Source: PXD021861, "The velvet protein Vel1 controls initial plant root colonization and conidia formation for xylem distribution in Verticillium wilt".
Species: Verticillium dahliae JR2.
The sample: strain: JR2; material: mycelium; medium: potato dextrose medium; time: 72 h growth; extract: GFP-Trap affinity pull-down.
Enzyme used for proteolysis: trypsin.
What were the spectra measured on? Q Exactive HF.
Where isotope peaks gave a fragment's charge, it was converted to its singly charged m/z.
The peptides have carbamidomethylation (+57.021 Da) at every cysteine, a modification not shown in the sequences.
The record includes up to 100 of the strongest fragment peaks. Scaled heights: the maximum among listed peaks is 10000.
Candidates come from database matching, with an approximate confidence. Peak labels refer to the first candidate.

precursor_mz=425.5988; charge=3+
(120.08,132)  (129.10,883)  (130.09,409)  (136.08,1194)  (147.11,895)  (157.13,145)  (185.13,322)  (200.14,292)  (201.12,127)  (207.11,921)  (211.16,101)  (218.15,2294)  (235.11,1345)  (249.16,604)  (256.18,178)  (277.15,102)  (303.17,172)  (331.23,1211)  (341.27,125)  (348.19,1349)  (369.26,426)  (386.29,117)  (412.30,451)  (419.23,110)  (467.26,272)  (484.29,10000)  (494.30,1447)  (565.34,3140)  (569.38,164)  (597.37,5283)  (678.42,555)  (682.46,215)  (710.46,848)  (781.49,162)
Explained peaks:
m/z 147.11: y1 +K
m/z 218.15: y2 +A
m/z 331.23: y3 +I
m/z 494.30: y4 +Y
m/z 565.34: y5 +A
m/z 678.42: y6 +L
m/z 256.18: b2 +RV
m/z 369.26: b3 +L
m/z 484.29: b4 +D
m/z 597.37: b5 +L
m/z 710.46: b6 +L
m/z 781.49: b7 +A
m/z 129.10: y1-H2O
m/z 130.09: y1-NH3
m/z 200.14: y2-H2O
m/z 201.12: y2-NH3
m/z 120.08: b2-NH3++
m/z 467.26: b4-NH3
m/z 341.27: a3
m/z 569.38: a5
m/z 682.46: a6
m/z 157.13: int. LA-CO
m/z 185.13: int. LA
m/z 207.11: int. AY-CO
m/z 235.11: int. AY
m/z 249.16: int. YI-CO
m/z 277.15: int. YI
m/z 348.19: int. LAY
m/z 419.23: int. AYIA
m/z 136.08: imm. Y
Putative peptide: RVLDLLAYIAK
Confidence in the match: confident, 99%
Mods: none | Chemical formula: C60H103N15O15 | Error: -1.0 ppm | Matched intensity: 98% | Bonds covered: 9 of 10 | From protein: Glyceraldehyde-3-phosphate dehydrogenase (BJF96_g223, A0A2J8EG89) | Organism: Verticillium dahliae | Observed mass: 1273.775 Da | Residues whose order the peaks leave open: R1-V2